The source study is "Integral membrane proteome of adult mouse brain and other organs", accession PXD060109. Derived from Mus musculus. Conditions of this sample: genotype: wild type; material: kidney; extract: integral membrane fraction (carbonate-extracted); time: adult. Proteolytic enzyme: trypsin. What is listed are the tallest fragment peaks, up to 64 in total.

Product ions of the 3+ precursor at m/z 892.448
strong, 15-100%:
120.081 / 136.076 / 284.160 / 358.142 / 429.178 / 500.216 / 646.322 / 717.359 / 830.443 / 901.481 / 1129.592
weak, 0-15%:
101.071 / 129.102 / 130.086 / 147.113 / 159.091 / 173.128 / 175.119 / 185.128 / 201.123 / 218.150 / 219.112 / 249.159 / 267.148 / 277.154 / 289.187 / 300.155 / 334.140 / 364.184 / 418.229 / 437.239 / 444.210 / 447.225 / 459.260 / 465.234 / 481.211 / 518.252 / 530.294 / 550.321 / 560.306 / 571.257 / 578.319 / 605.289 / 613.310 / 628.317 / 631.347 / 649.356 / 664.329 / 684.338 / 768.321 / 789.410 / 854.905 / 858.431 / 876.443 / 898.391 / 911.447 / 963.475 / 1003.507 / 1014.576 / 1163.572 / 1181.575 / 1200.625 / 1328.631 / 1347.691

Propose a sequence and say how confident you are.
TSLYLASSASAEFFADIALAPMEAAK
Assignment confidence: 99%
Other possibilities: none

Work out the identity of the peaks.
147.113 (y1 +K) | 218.150 (y2 +A) | 289.187 (y3 +A) | 418.229 (y4 +E) | 646.322 (y6 +PM) | 717.359 (y7 +A) | 830.443 (y8 +L) | 901.481 (y9 +A) | 1129.592 (y11 +DI) | 1200.625 (y12 +A) | 1347.691 (y13 +F) | 465.234 (b4) | 578.319 (b5 +L) | 649.356 (b6 +A) | 1181.575 (b12) | 1328.631 (b13 +F) | 129.102 (y1-H2O) | 130.086 (y1-NH3) | 201.123 (y2-NH3) | 628.317 (y6-H2O) | 284.160 (b3-H2O) | 447.225 (b4-H2O) | 560.306 (b5-H2O) | 631.347 (b6-H2O) | 876.443 (b9-H2O) | 963.475 (b10-H2O) | 437.239 (a4) | 550.321 (a5) | 185.128 (int. LA) | 219.112 (int. FA) | 249.159 (int. LY-CO) | 277.154 (int. LY) | 300.155 (int. ADI) | 334.140 (int. FAD) | 358.142 (int. PME) | 364.184 (int. SLY) | 429.178 (int. APME) | 481.211 (int. FFAD) | 500.216 (int. PMEAA) | 120.081 (imm F) | 136.076 (imm Y)

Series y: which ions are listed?
y1, y2, y3, y4, y6, y7, y8, y9, y11, y12 and y13.